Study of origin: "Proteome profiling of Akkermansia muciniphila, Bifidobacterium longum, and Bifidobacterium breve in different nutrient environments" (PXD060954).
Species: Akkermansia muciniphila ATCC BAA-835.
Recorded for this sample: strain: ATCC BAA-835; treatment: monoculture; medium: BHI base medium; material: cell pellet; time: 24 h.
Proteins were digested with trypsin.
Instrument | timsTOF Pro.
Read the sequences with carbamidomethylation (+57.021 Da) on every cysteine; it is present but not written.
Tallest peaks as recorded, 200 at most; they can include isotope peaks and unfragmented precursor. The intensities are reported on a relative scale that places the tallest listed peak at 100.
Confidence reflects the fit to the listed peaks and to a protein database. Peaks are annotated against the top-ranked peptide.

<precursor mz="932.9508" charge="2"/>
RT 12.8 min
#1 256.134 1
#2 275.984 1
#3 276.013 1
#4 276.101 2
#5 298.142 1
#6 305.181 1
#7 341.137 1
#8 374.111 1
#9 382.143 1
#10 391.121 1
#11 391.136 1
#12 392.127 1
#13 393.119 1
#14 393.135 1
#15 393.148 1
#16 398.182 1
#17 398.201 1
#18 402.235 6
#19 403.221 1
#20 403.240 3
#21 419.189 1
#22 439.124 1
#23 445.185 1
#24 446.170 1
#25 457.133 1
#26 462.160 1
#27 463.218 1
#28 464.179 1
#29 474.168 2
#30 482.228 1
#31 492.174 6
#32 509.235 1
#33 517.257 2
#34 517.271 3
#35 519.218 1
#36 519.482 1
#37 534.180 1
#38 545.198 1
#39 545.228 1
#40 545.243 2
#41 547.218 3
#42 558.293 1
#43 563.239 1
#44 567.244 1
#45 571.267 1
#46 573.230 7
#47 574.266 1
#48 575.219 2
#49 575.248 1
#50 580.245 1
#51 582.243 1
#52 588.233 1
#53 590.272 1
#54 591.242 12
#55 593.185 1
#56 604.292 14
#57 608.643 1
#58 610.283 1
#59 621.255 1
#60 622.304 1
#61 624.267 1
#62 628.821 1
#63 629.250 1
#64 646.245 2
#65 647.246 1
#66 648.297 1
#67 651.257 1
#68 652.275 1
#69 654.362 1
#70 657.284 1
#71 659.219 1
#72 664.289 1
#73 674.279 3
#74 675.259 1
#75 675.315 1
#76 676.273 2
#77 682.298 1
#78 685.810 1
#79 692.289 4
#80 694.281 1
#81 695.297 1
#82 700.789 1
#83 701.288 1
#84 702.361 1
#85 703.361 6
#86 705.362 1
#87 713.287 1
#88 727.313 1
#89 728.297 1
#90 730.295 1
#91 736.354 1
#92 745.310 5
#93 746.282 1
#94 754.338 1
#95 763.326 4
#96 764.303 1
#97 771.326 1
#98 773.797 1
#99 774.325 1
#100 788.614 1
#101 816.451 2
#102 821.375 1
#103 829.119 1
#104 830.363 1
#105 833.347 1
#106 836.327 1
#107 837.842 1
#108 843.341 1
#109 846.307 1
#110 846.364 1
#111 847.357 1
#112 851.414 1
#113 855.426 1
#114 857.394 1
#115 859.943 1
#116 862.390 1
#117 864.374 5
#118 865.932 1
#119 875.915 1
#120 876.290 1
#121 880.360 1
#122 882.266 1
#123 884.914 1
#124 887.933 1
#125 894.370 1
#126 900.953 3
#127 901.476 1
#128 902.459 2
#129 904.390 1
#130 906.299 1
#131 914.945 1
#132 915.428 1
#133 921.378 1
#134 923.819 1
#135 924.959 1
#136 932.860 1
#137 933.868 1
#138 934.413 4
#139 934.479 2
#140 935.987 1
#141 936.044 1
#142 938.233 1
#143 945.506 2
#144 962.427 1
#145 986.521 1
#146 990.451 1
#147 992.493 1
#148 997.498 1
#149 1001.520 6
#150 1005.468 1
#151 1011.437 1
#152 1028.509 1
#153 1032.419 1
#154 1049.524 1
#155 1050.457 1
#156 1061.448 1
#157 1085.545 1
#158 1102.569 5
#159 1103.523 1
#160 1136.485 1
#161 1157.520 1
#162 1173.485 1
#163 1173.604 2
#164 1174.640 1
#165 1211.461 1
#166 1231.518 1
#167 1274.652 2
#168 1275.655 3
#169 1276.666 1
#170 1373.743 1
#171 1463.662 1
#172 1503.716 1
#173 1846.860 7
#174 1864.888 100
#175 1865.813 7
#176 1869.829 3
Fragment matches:
mz,ion
276.10,b2
305.18,y3
402.24,y4
403.24,y4 isotope
464.18,a4
474.17,b4-H2O
492.17,b4
517.26,y5
573.23,b5-H2O
591.24,b5
604.29,y6
628.82,y13-H2O^2+
674.28,b6-H2O
675.26,b6-NH3
692.29,b6
703.36,y7
745.31,b7-H2O
763.33,b7
816.45,y8
846.36,b8-H2O
857.39,b9-CH4SO
864.37,b8
900.95,parent-CH4SO^2+
1001.52,y10
1032.42,b10-NH3
1085.55,y11-NH3
1102.57,y11
1173.60,y12
1274.65,y13
1275.66,y13 isotope
1276.67,y13 2nd isotope
1463.66,b14
1864.89,parent
Candidate peptides:
1. M[+15.9949]QDTVTATGQIVSDPASK	high
Modifications: oxidation on M1 | Backbone bonds with an ion: 12 of 17 | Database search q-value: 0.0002 | Order taken from the database: M1-Q2, D3-T4, G9-Q10, A16-K18